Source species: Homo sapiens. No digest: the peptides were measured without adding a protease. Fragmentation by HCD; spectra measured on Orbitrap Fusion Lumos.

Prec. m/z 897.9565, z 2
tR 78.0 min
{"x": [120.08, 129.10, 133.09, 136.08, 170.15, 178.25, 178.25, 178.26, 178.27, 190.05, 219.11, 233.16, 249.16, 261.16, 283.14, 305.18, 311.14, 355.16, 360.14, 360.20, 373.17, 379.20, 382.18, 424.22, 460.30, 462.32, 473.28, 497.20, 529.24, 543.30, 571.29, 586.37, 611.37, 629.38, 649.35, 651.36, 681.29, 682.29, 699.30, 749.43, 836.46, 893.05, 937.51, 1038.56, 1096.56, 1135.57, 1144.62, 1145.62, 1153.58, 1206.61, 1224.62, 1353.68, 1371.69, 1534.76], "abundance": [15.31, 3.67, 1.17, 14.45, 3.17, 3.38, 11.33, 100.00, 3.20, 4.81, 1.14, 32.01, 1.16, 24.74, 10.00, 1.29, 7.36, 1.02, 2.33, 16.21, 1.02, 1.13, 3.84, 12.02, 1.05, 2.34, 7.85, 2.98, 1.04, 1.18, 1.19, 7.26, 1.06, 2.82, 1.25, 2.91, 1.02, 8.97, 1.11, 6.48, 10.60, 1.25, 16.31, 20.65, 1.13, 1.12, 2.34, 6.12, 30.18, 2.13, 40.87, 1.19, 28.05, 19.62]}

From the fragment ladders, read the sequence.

The 2+ precursor ion, m/z 897.9565, has neutral mass 1793.898 Da.

We read the y series from the C-terminus, starting from water plus a proton (19.018):
y? 360.20: +341.18 = residues left unassigned
y? 473.28: +113.08 = L/I
y? 586.37: +113.09 = L/I
y? 749.43: +163.06 = Y
y? 836.46: +87.03 = S
y? 937.51: +101.05 = T
y? 1038.56: +101.05 = T
y? 1153.58: +115.02 = D
y? 1224.62: +71.04 = A
y? 1371.69: +147.07 = F
y? 1534.76: +163.07 = Y
From: last y ion; to: whole peptide (MH+); difference: 260.15 = a gap that may be F + L/I (this step gives no order)

b series (read from the N-terminus; start 1.007, a proton):
b2 261.16: +260.15 = a gap that may be F + L/I (this step gives no order)
b3 424.22: +163.06 = Y
b4 571.29: +147.07 = F

The steps fix <260.15>YFADTTSYLL<341.18>, where a mass stands for residues that they leave open. Each L may be isoleucine.

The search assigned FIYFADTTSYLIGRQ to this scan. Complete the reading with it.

The gap of 260.15 is FI, calculated 260.152.
The gap of 341.18 is GRQ, calculated 341.181.
The whole peptide comes to 1793.899 Da, against 1793.898 measured.

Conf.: near certain, 99%
What each peak is:
mz,ion
360.20,y3
473.28,y4
586.37,y5
749.43,y6
836.46,y7
937.51,y8
1038.56,y9
1153.58,y10
1224.62,y11
1371.69,y12
1534.76,y13
261.16,b2
424.22,b3
571.29,b4
1135.57,y10-H2O
1206.61,y11-H2O
1353.68,y12-H2O
233.16,a2
543.30,a4
219.11,int FA
283.14,int YF-CO
311.14,int YF
382.18,int YFA
497.20,int YFAD
120.08,immonium F
136.08,immonium Y